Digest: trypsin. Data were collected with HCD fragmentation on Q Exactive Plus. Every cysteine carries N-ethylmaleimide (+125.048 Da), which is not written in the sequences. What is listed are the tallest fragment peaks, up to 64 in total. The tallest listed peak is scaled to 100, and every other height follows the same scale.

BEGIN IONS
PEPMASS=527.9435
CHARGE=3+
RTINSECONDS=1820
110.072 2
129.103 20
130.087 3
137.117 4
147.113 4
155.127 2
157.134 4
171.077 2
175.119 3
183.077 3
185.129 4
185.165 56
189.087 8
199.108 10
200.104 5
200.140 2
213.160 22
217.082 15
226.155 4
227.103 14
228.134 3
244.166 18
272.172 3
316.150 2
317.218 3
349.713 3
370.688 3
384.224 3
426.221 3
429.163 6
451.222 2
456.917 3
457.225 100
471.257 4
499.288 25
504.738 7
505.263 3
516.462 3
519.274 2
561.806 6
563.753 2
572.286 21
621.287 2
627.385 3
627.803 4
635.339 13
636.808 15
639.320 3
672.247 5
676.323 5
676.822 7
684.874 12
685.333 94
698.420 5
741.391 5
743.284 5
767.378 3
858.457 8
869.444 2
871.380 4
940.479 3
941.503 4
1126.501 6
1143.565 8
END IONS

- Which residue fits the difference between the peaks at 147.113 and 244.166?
  Delta = 97.053; match: proline (P) (residue mass 97.053).

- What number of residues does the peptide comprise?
  Its length is 15 residues.

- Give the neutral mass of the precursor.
  First m/z − 1.00728, then × 3: 1580.809 Da.

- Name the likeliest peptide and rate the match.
  IVPESDNEAKPSAPK (confident, 99%)

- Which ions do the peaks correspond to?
  457.225: y_13+++, 685.333: y_13++, 185.165: a_2, 499.288: y_5, 213.160: b_2, 572.286: y_11++, 129.103: y_1-H2O, 244.166: y_2, 636.808: y_12++, 217.082: int(ES), 227.103: int(PE), 199.108: int(PE-CO), 1143.565: y_11, 189.087: int(ES-CO), 676.822: y_13-NH3++, 429.163: int(PESD), 698.420: y_7, 672.247: int(PESDNE), 676.323: y_13-H2O++, 471.257: y_9++, 147.113: y_1, 627.803: y_12-H2O++, 226.155: y_2-H2O, 941.503: y_9, 627.385: y_6, 384.224: y_4-H2O, 349.713: y_7++, 130.087: y_1-NH3, 200.140: int(AK)